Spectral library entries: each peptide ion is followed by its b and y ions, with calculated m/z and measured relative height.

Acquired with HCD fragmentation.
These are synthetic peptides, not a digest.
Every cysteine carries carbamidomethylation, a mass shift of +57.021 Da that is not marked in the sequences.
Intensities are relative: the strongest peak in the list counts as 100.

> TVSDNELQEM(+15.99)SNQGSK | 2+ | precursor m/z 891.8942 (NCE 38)
147.113(29) y(1), 201.123(100) b(2), 234.145(26) y(2), 288.155(16) b(3)
291.166(87) y(3), 403.182(12) b(4), 419.225(51) y(4), 517.225(6) b(5)
533.268(59) y(5), 620.300(90) y(6), 646.268(16) b(6), 767.335(36) y(7)
896.378(33) y(8), 1024.436(24) y(9), 1137.521(19) y(10), 1266.563(3) y(11)
1380.606(3) y(12), 1582.665(3) y(14)

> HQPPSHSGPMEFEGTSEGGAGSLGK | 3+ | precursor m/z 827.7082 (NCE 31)
147.113(3) y(1), 204.134(14) y(2), 266.125(100) b(2), 317.218(8) y(3)
342.664(3) b(6)(2+), 386.180(5) b(7)(2+), 404.250(6) y(4), 414.691(5) b(8)(2+)
461.272(12) y(5), 528.738(4) b(10)(2+), 532.309(5) y(6), 589.330(6) y(7)
593.259(16) b(11)(2+), 646.352(18) y(8), 666.793(6) b(12)(2+), 684.321(3) b(6)
731.314(4) b(13)(2+), 771.353(4) b(7), 775.394(6) y(9), 810.349(5) b(15)(2+)
828.375(14) b(8), 862.427(17) y(10), 963.474(8) y(11), 1020.496(25) y(12)
1039.437(3) b(21)(2+), 1059.974(6) y(22)(2+), 1108.500(63) y(23)(2+), 1149.538(13) y(13)
1296.607(10) y(14)

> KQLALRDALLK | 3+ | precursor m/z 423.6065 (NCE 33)
147.113(100) y(1), 257.161(5) b(2), 260.197(34) y(2), 370.245(4) b(3)
373.281(4) y(3), 413.251(16) b(7)(2+), 441.282(7) b(4), 444.318(9) y(4)
448.769(37) b(8)(2+), 450.287(16) y(8)(2+), 505.311(20) b(9)(2+), 506.829(36) y(9)(2+)
554.366(4) b(5), 559.345(5) y(5), 561.853(18) b(10)(2+), 570.859(39) y(10)(2+)
715.446(4) y(6), 825.494(5) b(7), 828.530(7) y(7), 896.531(20) b(8)
899.567(25) y(8), 1009.615(27) b(9)